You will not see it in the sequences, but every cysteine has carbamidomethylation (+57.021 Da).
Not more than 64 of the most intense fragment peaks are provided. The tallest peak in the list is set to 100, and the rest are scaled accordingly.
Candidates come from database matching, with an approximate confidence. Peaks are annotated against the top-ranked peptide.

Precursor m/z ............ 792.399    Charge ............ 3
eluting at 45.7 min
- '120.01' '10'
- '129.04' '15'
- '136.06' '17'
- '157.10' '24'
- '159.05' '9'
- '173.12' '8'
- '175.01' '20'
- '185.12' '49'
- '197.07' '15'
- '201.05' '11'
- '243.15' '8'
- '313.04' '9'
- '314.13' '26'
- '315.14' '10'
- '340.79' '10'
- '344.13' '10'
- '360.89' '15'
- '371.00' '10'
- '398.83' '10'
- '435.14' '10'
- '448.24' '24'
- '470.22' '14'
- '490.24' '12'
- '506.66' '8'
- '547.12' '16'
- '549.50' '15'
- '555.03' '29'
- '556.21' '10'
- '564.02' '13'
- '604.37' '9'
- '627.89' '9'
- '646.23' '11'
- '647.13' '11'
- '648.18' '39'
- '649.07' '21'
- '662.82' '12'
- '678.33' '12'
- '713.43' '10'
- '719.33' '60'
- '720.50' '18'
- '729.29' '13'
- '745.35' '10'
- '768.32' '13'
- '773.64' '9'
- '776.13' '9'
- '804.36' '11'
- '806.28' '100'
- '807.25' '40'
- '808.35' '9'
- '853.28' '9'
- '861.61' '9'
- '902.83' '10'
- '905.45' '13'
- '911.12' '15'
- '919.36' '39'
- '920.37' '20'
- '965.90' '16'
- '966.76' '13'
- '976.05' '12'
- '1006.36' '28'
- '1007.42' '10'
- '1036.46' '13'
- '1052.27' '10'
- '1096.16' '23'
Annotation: y1+ at 175.01; y2+ at 360.89; y3+ at 448.24; y4+ at 547.12; y5+ at 648.18; y6+ at 719.33; y7+ at 806.28; y8+ at 919.36; y9+ at 1006.36; y15++ at 861.61; y16++ at 911.12; y19++ at 1096.16; b2+ at 185.12; b3+ at 314.13; b10++ at 564.02; immonium W at 159.05; y5+ isotope at 649.07; y6+ isotope at 720.50; y7+ isotope at 807.25; y8+ isotope at 920.37; y9+ isotope at 1007.42
Best hit: LAELQVDKNDNESLSATVSWR
Match confidence: 99%
PTMs: none
Bond coverage: 14 of 20
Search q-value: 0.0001
From protein: Eukaryotic initiation factor 4B (eIF4B, Q7PLL3)
Position in protein: 353-373
Organism: Drosophila melanogaster

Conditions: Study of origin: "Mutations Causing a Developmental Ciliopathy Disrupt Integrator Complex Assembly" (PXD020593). Species listed for the study: Drosophila melanogaster and Homo sapiens. Experimental condition: strain: S2. The proteins had been digested by trypsin. Tandem mass spectra were obtained on Orbitrap Fusion. Fragments were measured at unit resolution, so match them within 0.5 m/z.